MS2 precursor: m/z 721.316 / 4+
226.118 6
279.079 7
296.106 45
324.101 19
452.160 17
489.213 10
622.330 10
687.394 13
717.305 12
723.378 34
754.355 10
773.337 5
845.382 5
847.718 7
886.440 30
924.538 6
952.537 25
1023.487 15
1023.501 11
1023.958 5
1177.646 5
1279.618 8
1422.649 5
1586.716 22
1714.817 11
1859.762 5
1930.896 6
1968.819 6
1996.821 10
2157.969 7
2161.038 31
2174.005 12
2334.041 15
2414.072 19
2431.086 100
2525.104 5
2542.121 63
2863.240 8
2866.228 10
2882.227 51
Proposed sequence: C[Carbamidomethyl]YQPC[Carbamidomethyl]KDSEKFC[Carbamidomethyl]AGQHYTNAVYR (confident, 99%)
Chemical formula: C123H180N36O39S3
Theoretical neutral mass: 2881.2371 Da
Share of listed intensity explained: 73%
Backbone bonds with an ion: 12 of 22
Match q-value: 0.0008
From protein: Uncharacterized protein (NEMVEDRAFT_v1g243529, A7S8B2)
Protein's organism: Nematostella vectensis
Measured neutral mass: 2881.235 Da
Residues whose order the peaks leave open: C1-Y2, K6-D7, S8-E9, F11-C12, A13-Q15, N19-R23
Peak labels:
- y5, 622.330
- y6, 723.378
- y7, 886.440
- y8, 1023.501
- y11, 1279.618
- y13, 1586.716
- y14, 1714.817
- y16, 1930.896
- y18, 2174.005
- y19, 2334.041
- y20, 2431.086
- b2, 324.101
- b3, 452.160
- b15, 1859.762
- b16, 1996.821
- y20-NH3, 2414.072
- y21-NH3, 2542.121
- a2, 296.106
- a16, 1968.819
- parent, 2882.227
- internal QP, 226.118

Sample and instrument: Organism(s): Nematostella vectensis. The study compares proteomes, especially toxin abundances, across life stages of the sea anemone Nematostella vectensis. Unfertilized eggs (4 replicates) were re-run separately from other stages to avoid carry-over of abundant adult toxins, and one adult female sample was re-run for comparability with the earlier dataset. Enzymatic digestion was performed using trypsin. For these measurements the instrument was Q Exactive. These are deconvoluted peaks, so an ion of higher charge, the precursor included, can appear at its 1+ m/z.